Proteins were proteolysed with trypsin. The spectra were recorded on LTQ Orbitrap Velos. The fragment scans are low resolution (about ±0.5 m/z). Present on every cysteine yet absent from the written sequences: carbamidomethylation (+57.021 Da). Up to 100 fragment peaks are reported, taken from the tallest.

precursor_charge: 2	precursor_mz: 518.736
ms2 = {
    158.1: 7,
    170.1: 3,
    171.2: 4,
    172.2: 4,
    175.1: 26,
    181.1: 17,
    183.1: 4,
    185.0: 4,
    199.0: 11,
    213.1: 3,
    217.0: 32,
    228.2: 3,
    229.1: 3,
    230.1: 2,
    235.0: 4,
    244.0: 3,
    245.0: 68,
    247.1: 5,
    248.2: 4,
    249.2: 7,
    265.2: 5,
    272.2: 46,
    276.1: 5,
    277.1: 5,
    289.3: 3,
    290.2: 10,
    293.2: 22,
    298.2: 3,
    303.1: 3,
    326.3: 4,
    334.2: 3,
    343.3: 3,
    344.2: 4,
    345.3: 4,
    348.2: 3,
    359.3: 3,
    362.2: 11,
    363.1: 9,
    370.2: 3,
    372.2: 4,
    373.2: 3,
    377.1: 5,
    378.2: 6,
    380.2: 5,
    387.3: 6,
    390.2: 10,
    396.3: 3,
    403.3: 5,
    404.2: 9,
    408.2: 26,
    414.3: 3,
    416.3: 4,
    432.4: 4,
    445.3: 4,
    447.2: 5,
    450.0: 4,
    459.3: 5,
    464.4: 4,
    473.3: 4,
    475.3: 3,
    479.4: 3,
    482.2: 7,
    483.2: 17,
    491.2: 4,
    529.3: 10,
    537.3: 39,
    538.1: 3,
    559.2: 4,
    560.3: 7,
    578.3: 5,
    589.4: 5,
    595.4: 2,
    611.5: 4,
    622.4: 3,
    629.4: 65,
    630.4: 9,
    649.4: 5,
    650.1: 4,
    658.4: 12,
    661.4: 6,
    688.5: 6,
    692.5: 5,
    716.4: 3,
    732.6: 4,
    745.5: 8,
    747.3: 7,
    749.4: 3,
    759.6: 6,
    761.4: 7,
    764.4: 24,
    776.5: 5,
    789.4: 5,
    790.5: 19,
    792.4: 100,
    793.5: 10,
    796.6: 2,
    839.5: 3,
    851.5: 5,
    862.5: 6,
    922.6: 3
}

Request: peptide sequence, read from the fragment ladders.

The uncharged mass of the precursor at m/z 518.736 (2+) is 1035.457 Da.

y ions, from the C-terminus, starting at water plus a proton (19.018):
y1 175.1: +156.1 = R
y2 290.2: +115.1 = D
y3 403.3: +113.1 = L/I
y5 629.4: +226.1 = a mass that would fit E + P, or L/I + L/I
y6 792.4: +163.0 = Y
Taking the last y ion from MH+ leaves 244.1 = a mass that would fit D + E, or F + P, or L/I + M, or M(+15.99) + P

b-ion ladder, read starting at the N-terminus, from a single proton (1.007):
b2 245.0: +244.0 = a mass that would fit D + E, or F + P, or L/I + M, or M(+15.99) + P
b3 408.2: +163.2 = Y
b4 537.3: +129.1 = E
b6 747.3: +210.0 = a mass that would fit L/I + P
Subtract the last b ion from the whole peptide (MH+, less water): 271.2 = a mass that would fit D + R

The complement of y 403.3 lies 96.9 from b 537.3: P

Putting the steps together: (244.0 Da)YEPLDR. This is not a full sequence. L is written for L/I.

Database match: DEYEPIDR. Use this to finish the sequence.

244.0: DE, 244.070 by calculation
The whole peptide comes to 1035.451 Da, against 1035.457 measured.

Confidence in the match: 0.99
Annotated peaks:
m/z 175.1: y1
m/z 290.2: y2
m/z 403.3: y3
m/z 629.4: y5
m/z 792.4: y6
m/z 245.0: b2
m/z 408.2: b3
m/z 537.3: b4
m/z 747.3: b6
m/z 158.1: y1-NH3
m/z 272.2: y2-H2O
m/z 483.2: y4-NH3
m/z 390.2: b3-H2O
m/z 217.0: a2
m/z 380.2: a3
m/z 538.1: b4+i
m/z 630.4: y5+i
m/z 793.5: y6+i